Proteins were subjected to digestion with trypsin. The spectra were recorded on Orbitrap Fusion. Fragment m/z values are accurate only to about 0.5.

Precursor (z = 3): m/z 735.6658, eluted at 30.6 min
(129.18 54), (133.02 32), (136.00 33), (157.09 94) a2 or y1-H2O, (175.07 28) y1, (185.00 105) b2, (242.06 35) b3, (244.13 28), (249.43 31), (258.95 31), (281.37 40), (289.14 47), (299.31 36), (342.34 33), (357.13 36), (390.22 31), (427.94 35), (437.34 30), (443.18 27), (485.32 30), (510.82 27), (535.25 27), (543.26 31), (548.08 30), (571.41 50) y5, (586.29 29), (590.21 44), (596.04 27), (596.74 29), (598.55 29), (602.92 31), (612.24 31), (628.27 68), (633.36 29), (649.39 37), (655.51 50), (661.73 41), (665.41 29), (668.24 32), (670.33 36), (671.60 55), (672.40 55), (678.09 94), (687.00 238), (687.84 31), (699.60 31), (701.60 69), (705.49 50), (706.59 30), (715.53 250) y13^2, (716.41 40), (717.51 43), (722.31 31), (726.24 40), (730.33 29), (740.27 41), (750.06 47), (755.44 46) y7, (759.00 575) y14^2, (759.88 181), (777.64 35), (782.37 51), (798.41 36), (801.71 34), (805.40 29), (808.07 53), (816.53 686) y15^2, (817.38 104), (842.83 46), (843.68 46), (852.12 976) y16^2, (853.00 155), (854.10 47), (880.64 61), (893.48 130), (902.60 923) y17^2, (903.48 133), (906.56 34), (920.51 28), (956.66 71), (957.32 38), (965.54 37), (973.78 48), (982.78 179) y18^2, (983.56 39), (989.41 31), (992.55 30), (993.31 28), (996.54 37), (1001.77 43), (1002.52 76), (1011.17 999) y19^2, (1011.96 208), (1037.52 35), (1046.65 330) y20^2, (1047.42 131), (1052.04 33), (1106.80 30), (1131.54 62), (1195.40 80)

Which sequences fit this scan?
LAGC(cam)TADSSSSC(cam)RPPSPAPMR
Reliability: 99%

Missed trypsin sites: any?
There are none.

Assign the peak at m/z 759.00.
What appears at m/z 759.00 is y14^2, namely the last 14 residues (SSSSCRPPSPAPMR), charge 2+.

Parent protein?
Xyloglucan endotransglucosylase/hydrolase protein 31 (XTH31, P93046), residues 235 to 255; the same sequence is also encoded elsewhere (other genes: 2).